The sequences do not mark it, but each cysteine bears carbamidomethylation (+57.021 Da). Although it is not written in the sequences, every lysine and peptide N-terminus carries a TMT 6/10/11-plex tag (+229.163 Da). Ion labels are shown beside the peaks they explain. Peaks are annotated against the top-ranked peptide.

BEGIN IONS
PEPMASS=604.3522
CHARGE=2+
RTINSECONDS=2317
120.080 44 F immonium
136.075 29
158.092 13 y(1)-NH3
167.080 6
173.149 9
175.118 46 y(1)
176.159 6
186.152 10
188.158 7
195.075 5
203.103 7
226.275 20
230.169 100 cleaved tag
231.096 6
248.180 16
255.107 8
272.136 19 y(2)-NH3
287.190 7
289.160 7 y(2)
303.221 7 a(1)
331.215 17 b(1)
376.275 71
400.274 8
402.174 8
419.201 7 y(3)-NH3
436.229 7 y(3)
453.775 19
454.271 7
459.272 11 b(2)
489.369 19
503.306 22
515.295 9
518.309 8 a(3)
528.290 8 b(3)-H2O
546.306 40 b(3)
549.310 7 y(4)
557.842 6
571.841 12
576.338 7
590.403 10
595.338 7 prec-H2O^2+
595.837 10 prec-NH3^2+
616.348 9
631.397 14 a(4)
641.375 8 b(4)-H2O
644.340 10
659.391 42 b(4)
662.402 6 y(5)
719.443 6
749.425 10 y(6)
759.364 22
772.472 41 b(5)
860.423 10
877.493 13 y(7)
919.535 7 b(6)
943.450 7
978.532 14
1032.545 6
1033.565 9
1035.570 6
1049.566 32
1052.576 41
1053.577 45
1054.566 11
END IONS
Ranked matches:
1. TQSILFNR | 99%
Theoretical neutral mass: 1206.6924 Da | Backbone bonds with an ion: 7 of 7 | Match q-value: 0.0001 | Species: Homo sapiens | Order taken from the database: none

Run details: Species sampled: Homo sapiens. Enzyme: trypsin. Precursors were fragmented using HCD; instrument: Orbitrap Fusion.